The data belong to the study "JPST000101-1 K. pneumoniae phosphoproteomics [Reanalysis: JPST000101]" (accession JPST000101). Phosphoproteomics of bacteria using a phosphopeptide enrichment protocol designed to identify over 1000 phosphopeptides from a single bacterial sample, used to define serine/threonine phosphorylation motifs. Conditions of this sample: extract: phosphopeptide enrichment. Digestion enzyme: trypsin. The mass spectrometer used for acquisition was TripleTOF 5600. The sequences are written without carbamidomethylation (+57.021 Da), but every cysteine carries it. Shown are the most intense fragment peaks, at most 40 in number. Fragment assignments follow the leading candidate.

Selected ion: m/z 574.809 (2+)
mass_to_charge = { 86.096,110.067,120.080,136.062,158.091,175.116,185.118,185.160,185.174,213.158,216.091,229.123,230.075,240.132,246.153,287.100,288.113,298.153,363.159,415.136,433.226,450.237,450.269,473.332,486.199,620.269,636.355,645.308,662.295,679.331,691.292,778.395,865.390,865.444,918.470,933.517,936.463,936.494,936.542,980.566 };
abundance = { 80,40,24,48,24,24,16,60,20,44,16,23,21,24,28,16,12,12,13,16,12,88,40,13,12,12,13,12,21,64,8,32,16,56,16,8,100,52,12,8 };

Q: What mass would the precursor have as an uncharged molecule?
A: The m/z less the proton mass (1.00728), all multiplied by 2, is 1147.603 Da.

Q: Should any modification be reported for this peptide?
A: No, there is none to report.

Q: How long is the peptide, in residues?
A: It contains 11 residues.

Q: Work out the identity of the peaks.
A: 175.12: y1 +R, 246.15: y2 +A, 450.24: y4 +GF, 778.40: y7 +VND, 865.39: y8 +S, 936.46: y9 +A, 213.16: b2 +VI, 158.09: y1-NH3, 229.12: y2-NH3, 433.23: y4-NH3, 662.30: y6-NH3, 185.16: a2, 230.08: internal ND, 86.10: imm(L/I), 120.08: imm(F)

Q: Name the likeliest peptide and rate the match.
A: VIASVNDGFAR
Probability: 98%

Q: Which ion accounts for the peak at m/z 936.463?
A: m/z 936.463 corresponds to y9, i.e. the last 9 residues (ASVNDGFAR), charge 1+.